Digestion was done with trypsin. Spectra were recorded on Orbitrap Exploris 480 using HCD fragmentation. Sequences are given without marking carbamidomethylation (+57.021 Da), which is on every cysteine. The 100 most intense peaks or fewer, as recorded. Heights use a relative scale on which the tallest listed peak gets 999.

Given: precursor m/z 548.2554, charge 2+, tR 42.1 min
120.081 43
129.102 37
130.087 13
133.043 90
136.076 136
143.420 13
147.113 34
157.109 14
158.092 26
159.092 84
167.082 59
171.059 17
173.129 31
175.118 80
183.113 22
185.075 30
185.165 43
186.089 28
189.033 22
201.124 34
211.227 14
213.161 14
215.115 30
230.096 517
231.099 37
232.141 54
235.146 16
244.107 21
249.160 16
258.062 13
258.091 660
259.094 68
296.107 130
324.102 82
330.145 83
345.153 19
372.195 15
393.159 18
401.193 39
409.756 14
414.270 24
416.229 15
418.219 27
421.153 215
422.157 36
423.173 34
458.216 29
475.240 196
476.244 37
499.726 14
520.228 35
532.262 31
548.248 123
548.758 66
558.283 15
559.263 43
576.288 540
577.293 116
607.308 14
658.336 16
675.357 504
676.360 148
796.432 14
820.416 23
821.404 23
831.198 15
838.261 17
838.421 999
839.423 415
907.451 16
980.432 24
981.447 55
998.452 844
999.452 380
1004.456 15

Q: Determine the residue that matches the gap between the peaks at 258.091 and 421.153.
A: The two peaks differ by 163.062; this matches tyrosine (Y), residue mass 163.063.

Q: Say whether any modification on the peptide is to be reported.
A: No modifications to list.

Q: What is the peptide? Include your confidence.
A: PCYVTGWGR
Match confidence: very strong, 99%

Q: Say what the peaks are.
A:
- imm(C(cam)), 133.043
- imm(Y), 136.076
- y1-18, 157.109
- y1-17, 158.092
- imm(W), 159.092
- VT-28 internal, 173.129
- y1, 175.118
- VT-18 internal, 183.113
- VT internal, 201.124
- y2-17, 215.115
- a2, 230.096
- a2 iso1, 231.099
- y2, 232.141
- GW internal, 244.107
- b2, 258.091
- b2 iso1, 259.094
- CY-28 internal, 296.107
- CY internal, 324.102
- TGW internal, 345.153
- a3, 393.159
- y3-17, 401.193
- y3, 418.219
- b3, 421.153
- b3 iso1, 422.157
- y4-17, 458.216
- y4, 475.240
- y4 iso1, 476.244
- y8^2+, 499.726
- b4, 520.228
- y5-18, 558.283
- y5-17, 559.263
- y5, 576.288
- y5 iso1, 577.293
- y6-17, 658.336
- y6, 675.357
- y6 iso1, 676.360
- y7-18, 820.416
- y7, 838.421
- y7 iso1, 839.423
- y8-18, 980.432
- y8, 998.452
- y8 iso1, 999.452